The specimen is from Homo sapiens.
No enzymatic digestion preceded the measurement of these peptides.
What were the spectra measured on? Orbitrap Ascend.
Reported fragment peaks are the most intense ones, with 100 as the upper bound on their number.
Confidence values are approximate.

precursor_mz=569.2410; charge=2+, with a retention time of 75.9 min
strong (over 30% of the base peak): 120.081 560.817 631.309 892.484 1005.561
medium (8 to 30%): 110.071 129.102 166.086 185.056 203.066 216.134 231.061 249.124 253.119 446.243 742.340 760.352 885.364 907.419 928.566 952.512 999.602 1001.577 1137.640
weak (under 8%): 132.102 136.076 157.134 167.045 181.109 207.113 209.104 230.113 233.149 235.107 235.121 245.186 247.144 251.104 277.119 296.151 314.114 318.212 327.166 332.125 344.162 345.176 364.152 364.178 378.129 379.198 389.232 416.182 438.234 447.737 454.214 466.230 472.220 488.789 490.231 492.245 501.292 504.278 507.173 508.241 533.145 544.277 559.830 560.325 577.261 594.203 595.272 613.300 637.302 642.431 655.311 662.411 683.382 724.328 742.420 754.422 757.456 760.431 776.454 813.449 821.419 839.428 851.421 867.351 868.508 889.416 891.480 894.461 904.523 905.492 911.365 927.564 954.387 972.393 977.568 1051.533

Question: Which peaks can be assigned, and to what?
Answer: 166.086 -> y1 +F, 253.119 -> y2 +S, 416.182 -> y3 +Y, 544.277 -> y4 +K, 631.309 -> y5 +S, 760.352 -> y6 +E, 907.419 -> y7 +F, 454.214 -> y7++, 231.061 -> b2 +DD, 378.129 -> b3 +F, 507.173 -> b4 +E, 594.203 -> b5 +S, 885.364 -> b7 +KY, 972.393 -> b8 +S, 235.107 -> y2-H2O, 613.300 -> y5-H2O, 742.340 -> y6-H2O, 889.416 -> y7-H2O, 867.351 -> b7-H2O, 954.387 -> b8-H2O, 203.066 -> a2, 327.166 -> ESK-H2O internal, 345.176 -> ESK internal, 364.152 -> FES internal, 379.198 -> SKY internal, 466.230 -> SKYS internal, 492.245 -> FESK internal, 508.241 -> ESKY internal, 120.081 -> immonium F, 136.076 -> immonium Y

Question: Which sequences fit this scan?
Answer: DDFESKYSF, very strong
Apparently also in the isolation window: HPFDQRIIL/2 at m/z 569.82, with 132.102 -> y1, 235.121 -> b2, 245.186 -> y2, 642.431 -> y5, 757.456 -> y6, 894.461 -> b7, 904.523 -> y7, 1001.577 -> y8